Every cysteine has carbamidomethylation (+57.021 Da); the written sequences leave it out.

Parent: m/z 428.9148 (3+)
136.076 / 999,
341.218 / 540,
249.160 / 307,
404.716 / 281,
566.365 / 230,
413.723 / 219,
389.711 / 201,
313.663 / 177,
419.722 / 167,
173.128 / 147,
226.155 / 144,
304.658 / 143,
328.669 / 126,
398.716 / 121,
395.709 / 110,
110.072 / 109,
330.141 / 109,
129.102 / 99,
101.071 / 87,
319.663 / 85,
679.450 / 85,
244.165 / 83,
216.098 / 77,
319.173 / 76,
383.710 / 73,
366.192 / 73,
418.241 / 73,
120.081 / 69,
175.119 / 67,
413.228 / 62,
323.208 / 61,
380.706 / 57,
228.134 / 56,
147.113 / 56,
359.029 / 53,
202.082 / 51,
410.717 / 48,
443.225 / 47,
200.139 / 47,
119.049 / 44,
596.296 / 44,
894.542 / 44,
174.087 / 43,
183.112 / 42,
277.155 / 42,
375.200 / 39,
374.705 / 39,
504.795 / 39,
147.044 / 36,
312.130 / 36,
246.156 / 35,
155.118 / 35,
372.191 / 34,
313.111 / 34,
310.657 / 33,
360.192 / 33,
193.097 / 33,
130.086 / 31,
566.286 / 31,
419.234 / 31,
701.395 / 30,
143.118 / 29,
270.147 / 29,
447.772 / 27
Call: YLNSQLPKPPK (prob. 0.99)
Modified residues: none
Molecular formula: C60H97N15O16
Monoisotopic mass: 1283.7238 Da
Precursor mass error: -0.9 ppm
Explained intensity: 47%
Cleavages seen: 7 of 10
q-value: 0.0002
Measured neutral mass: 1283.723 Da
Fragment ions: [(101.071, "imm(Q)"), (129.102, "y1-H2O"), (130.086, "y1-NH3"), (136.076, "imm(Y)"), (147.113, "y1"), (226.155, "y2-H2O"), (244.165, "y2"), (249.160, "a2"), (277.155, "b2"), (312.130, "internal NSQ-H2O"), (323.208, "y3-H2O"), (330.141, "internal NSQ"), (341.218, "y3"), (443.225, "internal LNSQ"), (447.772, "y8++"), (504.795, "y9++"), (566.365, "y5"), (679.450, "y6"), (894.542, "y8")]

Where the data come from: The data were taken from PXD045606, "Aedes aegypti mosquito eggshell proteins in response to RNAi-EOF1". Biological source: Aedes aegypti aegypti. Sample conditions: material: eggshell from mature ovarian follicles; extract: 6 M guanidine hydrochloride extraction, gel band; time: 4 days after blood meal. Protein digestion was performed with trypsin. Spectra were acquired on Q Exactive Plus.